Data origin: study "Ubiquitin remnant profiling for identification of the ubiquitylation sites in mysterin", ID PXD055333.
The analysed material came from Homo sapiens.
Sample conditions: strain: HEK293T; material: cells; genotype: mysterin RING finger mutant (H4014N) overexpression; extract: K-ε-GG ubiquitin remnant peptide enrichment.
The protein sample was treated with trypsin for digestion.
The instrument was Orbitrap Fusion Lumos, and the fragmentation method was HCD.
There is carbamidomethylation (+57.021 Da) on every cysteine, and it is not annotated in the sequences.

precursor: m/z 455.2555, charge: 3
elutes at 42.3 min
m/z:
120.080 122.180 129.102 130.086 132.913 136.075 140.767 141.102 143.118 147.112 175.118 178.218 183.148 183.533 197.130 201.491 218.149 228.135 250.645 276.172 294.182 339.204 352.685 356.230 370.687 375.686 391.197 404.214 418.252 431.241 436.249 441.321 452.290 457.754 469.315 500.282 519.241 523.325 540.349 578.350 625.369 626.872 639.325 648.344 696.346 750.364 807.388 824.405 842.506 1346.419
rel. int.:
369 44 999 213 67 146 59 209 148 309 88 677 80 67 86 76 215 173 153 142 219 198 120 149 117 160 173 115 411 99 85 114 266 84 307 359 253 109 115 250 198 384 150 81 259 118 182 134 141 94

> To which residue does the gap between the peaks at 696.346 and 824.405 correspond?
Delta = 128.059; match: glutamine (Q) (residue mass 128.059).

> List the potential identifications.
KLNLAQK[GG]CFK, probability 0.99

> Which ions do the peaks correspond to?
ion	m/z
y1-H2O+	129.102
immonium F	120.080
y1+	147.112
b4+	469.315
b4-NH3+	452.290
y4+	696.346
y2+	294.182
y1-NH3+	130.086
b3-NH3+	339.204
y5-NH3+	807.388
b3+	356.230
y2-H2O+	276.172
y5+	824.405
b5+	540.349
a4+	441.321
b5-NH3+	523.325

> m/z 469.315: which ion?
m/z 469.315, ion b4+, the first 4 residues (KLNL), charge 1+.

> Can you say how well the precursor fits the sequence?
m/z calculated: 455.2553. Resulting error: +0.4 ppm.